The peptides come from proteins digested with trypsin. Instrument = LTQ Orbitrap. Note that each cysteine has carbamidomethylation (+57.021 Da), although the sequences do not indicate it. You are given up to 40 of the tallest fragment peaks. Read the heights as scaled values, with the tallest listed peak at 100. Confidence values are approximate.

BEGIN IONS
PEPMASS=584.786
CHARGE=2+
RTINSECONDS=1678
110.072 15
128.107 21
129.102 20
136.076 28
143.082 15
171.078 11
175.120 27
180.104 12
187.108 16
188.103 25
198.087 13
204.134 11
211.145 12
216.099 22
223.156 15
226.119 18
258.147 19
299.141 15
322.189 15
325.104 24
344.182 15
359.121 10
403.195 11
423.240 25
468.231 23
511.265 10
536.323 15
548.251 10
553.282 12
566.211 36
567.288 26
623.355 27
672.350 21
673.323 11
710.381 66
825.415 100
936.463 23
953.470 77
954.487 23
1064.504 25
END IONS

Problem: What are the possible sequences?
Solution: NTQDSSLTFR (confidence 0.99)

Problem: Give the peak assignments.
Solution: y1 +R 175.120, y2 +F 322.189, y3 +T 423.240, y4 +L 536.323, y5 +S 623.355, y6 +S 710.381, y7 +D 825.415, y8 +Q 953.470, b2 +NT 216.099, y8-H2O++ 468.231, b2-H2O 198.087, a2 188.103

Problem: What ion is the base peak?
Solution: Ion y7 is the peak at m/z 825.415: the last 7 residues (DSSLTFR), charge 1+.